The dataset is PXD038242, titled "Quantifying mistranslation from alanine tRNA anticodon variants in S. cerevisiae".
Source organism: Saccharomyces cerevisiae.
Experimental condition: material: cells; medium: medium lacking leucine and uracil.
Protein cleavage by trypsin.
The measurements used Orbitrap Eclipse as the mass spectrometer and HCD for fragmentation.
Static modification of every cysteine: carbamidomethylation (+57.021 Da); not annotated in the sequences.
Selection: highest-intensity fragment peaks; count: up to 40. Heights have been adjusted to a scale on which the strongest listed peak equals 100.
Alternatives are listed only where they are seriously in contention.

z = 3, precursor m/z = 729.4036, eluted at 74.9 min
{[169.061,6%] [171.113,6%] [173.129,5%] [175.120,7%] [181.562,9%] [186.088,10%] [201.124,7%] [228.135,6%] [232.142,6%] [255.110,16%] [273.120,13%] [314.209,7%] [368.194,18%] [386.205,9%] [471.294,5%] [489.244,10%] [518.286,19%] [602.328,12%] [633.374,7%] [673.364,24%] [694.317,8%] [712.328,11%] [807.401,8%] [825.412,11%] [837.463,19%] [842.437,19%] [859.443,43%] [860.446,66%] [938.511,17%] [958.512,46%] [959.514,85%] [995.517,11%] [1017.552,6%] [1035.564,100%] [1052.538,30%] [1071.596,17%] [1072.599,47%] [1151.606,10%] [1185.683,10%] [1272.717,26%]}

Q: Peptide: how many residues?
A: Length: 20 residues.

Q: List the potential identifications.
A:
1. SLSHDATLK(ac)GVPTGFTFPIR: 90%

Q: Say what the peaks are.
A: y1 at 175.120; y5 at 633.374; y7 at 837.463; y8 at 938.511; y9 at 1035.564; y9 2+ at 518.286; b2 at 201.124; b7 at 712.328; b8 at 825.412; b9 at 995.517; b10 at 1052.538; b11 at 1151.606; y9-H2O at 1017.552; b7-H2O at 694.317; b8-H2O at 807.401; a2 at 173.129